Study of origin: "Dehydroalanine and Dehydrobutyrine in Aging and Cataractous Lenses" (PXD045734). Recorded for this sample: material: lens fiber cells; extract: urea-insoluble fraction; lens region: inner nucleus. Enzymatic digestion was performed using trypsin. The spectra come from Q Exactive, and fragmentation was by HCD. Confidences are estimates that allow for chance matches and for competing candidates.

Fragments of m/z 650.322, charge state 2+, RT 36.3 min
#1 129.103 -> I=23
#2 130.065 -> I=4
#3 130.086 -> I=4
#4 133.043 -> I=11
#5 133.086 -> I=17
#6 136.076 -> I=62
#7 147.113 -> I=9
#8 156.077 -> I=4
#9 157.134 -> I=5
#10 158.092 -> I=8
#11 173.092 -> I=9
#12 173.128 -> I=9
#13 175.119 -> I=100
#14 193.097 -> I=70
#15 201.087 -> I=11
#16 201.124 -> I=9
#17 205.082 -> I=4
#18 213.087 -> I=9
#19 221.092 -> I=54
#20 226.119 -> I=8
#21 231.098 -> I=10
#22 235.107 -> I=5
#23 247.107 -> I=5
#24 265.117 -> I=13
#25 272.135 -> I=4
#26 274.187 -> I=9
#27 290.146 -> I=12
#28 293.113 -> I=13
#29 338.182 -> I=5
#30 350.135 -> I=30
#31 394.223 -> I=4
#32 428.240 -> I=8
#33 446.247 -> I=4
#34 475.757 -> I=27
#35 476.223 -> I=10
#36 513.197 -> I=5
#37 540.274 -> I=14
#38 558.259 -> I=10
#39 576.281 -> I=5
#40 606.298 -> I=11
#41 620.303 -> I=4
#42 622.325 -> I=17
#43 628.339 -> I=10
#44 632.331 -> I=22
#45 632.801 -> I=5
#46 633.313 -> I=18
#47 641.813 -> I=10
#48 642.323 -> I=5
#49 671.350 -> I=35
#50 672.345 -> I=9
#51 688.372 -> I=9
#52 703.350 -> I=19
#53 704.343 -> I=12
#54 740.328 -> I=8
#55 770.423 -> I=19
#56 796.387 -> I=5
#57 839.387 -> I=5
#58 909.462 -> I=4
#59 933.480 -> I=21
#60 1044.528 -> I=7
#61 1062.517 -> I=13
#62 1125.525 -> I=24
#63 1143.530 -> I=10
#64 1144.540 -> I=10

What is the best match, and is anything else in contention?
GYQ[+0.9840]YVLERDR
Probability: 99%

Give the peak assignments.
Y immonium = 136.076; y1-NH3 = 158.092; y1 = 175.119; a2 = 193.097; b2 = 221.092; int YQ[+0.9840]-CO = 265.117; y2-H2O = 272.135; y2 = 290.146; int YQ[+0.9840] = 293.113; b3 = 350.135; y6 2+ = 394.223; y3-H2O = 428.240; y3 = 446.247; y7 2+ = 475.757; b4 = 513.197; y8 2+ = 540.274; y4-NH3 = 558.259; p-NH3 2+ = 641.813; y5-NH3 = 671.350; y5 = 688.372; y6-NH3 = 770.423; y7-NH3 = 933.480; y8-NH3 = 1062.517; b9 = 1125.525

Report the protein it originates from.
Beta-crystallin A2 (CRYBA2, P53672), residues 160 to 169.

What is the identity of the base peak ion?
mz=175.119; ion=y1; description=the last residue (R), charge 1+

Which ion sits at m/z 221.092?
For m/z 221.092, the assignment is b2: the first 2 residues (GY), charge 1+.

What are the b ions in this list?
b2, b3, b4 and b9.